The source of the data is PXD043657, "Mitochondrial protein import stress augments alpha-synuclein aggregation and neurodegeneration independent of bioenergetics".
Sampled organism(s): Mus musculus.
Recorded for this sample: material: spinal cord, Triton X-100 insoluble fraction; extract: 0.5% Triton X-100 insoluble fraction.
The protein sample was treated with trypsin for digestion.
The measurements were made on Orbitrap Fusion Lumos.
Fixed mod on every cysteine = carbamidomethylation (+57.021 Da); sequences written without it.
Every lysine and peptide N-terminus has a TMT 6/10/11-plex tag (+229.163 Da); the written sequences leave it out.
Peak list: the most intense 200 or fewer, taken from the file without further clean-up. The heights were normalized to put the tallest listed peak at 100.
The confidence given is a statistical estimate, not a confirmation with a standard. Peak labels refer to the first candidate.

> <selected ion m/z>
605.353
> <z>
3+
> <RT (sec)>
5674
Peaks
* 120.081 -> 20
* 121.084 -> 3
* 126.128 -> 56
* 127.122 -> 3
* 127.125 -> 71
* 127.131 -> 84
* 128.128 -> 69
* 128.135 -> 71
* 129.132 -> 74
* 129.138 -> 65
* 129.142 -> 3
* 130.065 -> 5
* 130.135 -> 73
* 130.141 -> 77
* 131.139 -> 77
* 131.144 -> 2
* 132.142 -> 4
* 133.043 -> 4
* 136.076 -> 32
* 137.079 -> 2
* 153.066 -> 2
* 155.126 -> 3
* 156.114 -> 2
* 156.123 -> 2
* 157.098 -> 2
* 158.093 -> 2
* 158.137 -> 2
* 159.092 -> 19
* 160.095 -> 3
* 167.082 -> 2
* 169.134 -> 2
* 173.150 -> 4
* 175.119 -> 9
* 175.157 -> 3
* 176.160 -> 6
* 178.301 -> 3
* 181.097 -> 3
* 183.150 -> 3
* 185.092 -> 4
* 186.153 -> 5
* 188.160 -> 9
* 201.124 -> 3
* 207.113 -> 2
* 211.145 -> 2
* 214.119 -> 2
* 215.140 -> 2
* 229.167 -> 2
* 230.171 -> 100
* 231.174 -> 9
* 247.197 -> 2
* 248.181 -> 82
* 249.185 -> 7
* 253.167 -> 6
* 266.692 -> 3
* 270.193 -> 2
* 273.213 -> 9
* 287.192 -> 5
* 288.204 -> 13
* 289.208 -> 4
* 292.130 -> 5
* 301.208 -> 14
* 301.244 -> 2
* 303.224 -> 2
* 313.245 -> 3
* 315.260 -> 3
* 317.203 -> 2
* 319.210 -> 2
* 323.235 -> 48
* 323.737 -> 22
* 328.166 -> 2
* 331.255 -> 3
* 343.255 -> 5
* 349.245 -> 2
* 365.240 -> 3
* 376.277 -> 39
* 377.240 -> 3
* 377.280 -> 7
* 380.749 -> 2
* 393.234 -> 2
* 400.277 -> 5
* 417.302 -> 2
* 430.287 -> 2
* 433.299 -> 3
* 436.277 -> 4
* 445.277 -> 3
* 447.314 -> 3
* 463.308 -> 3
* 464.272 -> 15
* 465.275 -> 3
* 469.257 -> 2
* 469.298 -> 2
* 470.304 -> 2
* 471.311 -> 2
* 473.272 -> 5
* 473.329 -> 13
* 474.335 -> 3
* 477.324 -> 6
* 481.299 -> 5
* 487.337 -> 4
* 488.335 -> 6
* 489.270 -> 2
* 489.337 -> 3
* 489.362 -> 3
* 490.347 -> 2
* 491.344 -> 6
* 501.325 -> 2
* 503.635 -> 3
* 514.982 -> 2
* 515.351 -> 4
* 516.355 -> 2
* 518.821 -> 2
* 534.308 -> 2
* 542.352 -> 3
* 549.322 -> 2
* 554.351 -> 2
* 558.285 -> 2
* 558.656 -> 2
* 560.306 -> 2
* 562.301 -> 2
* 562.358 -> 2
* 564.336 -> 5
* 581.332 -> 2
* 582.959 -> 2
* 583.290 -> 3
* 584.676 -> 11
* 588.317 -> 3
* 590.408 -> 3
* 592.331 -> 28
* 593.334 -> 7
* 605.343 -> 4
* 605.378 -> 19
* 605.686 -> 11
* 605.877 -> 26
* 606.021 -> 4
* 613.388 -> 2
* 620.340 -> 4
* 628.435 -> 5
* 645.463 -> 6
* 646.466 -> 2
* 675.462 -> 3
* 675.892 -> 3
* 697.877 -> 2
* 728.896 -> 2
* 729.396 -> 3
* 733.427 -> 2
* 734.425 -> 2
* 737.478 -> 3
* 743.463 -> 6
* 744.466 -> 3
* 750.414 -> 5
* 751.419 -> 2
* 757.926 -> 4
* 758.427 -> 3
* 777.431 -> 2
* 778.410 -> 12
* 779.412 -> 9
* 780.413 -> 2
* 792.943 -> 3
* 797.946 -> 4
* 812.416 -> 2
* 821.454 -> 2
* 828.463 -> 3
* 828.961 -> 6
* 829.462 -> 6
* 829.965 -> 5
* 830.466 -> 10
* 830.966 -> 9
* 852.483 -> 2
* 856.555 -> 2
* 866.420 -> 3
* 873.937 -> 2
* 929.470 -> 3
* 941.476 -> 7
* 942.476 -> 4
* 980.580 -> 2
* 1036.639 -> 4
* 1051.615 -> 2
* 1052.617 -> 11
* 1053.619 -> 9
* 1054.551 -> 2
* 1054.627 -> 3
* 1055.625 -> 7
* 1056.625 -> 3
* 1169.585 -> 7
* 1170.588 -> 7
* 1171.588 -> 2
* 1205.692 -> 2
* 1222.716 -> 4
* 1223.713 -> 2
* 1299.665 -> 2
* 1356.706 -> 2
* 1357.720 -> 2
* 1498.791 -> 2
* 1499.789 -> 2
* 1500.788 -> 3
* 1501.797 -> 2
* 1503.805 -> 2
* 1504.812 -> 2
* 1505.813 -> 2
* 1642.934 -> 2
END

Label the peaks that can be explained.
ion	m/z
y1	376.277
y2²⁺	266.692
y3	645.463
y3²⁺	323.235
y4²⁺	380.749
y6	1036.639
y6²⁺	518.821
y7	1222.716
y8²⁺	675.892
b1	301.208
b2	464.272
b3	592.331
b4	778.410
b5	941.476
b6	1054.551
b7	1169.585
y2-NH3	515.351
y3-NH3	628.435
y4-NH3	743.463
y5-NH3	856.555
y7-NH3	1205.692
a1	273.213
a2	436.277
a3	564.336
a4	750.414
imm Y	136.076
imm W	159.092
cleaved tag	230.171
reporter	126.128
reporter	127.122
reporter	127.125
reporter	127.131
reporter	128.128
reporter	128.135
reporter	129.132
reporter	129.138
reporter	129.142
reporter	130.135
reporter	130.141
reporter	131.139
reporter	131.144
reporter iso1	132.142
imm Y iso1	137.079
imm W iso1	160.095
cleaved tag iso1	231.174
y3²⁺ iso1	323.737
y1 iso1	377.280
b2 iso1	465.275
y2-NH3 iso1	516.355
b3 iso1	593.334
y3 iso1	646.466
y4-NH3 iso1	744.466
a4 iso1	751.419
b4 iso1	779.412
b4 iso2	780.413
b5 iso1	942.476
b7 iso1	1170.588
b7 iso2	1171.588
y7 iso1	1223.713

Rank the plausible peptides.
AYQWYLDLRK
Est. probability: 0.99

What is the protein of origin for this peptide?
Asparaginyl-tRNA synthetase (Nars2, Q8BGV0), residues 427 to 436.

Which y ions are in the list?
y1, y2, y3, y4, y6, y7 and y8.

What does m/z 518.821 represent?
Ion y6²⁺ is the peak at m/z 518.821: the last 6 residues (YLDLRK), charge 2+.